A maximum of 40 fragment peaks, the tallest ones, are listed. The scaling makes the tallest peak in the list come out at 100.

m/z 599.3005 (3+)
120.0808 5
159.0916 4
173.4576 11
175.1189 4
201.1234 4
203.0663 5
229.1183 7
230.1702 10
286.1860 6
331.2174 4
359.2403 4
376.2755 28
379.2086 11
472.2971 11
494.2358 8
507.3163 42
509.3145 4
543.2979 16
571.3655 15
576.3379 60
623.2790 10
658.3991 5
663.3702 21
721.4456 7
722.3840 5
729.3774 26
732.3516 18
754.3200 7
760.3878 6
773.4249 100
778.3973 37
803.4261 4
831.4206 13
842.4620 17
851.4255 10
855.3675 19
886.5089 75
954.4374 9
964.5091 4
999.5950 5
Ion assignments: 175.1189 y1, 379.2086 y3, 494.2358 y4, 623.2790 y5, 754.3200 y6, 855.3675 y7, 954.4374 y8, 331.2174 b1, 543.2979 b3, 729.3774 b4, 842.4620 b5, 120.0808 F immonium, 159.0916 W immonium, 230.1702 intact tag
Top candidate: [TMT6plex]-TPDWLVTMEN[Deamidated]GFR
Confidence: 0.99
Monoisotopic mass: 1794.8814 Da | Matched intensity: 23% | Cleavages seen: 10 of 12 | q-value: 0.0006 | Taxon: Homo sapiens | Order taken from the database: P2-D3, G11-F12

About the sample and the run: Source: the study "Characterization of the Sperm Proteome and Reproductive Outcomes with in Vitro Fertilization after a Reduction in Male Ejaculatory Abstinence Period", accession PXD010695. The analysed material came from Homo sapiens. Recorded for this sample: material: sperm from semen; clinical group: normal. The enzyme used for digestion was trypsin. Run on Orbitrap Fusion, fragmented with HCD.